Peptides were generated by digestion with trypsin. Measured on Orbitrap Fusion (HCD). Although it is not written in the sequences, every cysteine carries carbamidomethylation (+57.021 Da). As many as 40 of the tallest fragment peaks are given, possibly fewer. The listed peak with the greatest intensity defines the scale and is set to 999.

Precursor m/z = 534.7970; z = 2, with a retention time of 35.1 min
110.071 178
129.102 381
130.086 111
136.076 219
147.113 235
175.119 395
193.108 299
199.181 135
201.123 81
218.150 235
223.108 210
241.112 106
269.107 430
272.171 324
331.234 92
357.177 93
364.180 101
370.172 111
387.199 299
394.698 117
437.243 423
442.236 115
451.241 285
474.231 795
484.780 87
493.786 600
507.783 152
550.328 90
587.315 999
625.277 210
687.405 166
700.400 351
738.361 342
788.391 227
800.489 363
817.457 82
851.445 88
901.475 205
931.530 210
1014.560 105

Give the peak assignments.
147.11 = y1, 218.15 = y2, 331.23 = y3, 687.41 = y7, 800.49 = y8, 931.53 = y9, 269.11 = b2, 625.28 = b6, 738.36 = b7, 851.45 = b8, 129.10 = y1-H2O, 130.09 = y1-NH3, 201.12 = y2-NH3, 364.18 = b3-H2O, 241.11 = a2, 357.18 = int. IGGE, 110.07 = Imm-H

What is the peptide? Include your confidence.
1. HMIGGEIIAK, 99%
Further peaks fit a co-eluting peptide: SGTRKEELLLSPDR/3 at m/z 534.29, with 175.12 = y1, 387.20 = y3, 474.23 = y4, 587.32 = y5, 700.40 = y6, 788.39 = b7, 901.48 = b8, 1014.56 = b9